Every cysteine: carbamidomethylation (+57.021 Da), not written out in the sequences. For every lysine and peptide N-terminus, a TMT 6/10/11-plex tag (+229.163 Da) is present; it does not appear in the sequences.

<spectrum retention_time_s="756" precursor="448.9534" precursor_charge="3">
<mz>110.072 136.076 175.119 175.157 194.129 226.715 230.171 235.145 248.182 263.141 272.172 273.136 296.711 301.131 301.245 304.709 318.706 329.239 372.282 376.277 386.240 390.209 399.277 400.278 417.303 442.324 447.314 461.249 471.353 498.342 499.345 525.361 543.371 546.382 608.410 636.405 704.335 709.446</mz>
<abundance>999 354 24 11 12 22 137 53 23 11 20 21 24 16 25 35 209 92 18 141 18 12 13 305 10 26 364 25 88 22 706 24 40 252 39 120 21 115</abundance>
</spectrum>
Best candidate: VAVHYVAK
Est. probability: 90%
Theoretical neutral mass: 1343.8331 Da | Mass error: +3.9 ppm | Share of listed intensity explained: 91% | Stretches of unproven order: none
Identified fragments:
  110.072 imm. H
  136.076 imm. Y
  230.171 cleaved tag
  235.145 int. YV-CO
  263.141 int. YV
  273.136 int. HY-CO
  301.131 int. HY
  301.245 a1
  318.706 b4²⁺
  329.239 b1
  372.282 a2
  376.277 y1
  400.278 b2
  447.314 y2
  471.353 a3
  499.345 b3
  546.382 y3
  608.410 a4
  636.405 b4
  709.446 y4

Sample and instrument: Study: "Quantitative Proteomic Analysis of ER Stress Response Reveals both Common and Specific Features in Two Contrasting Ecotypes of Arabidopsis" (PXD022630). Derived from Arabidopsis thaliana. Recorded for this sample: material: whole seedlings. The peptides come from proteins digested with trypsin. The fragmentation method was HCD, and the measurements were made on Q Exactive.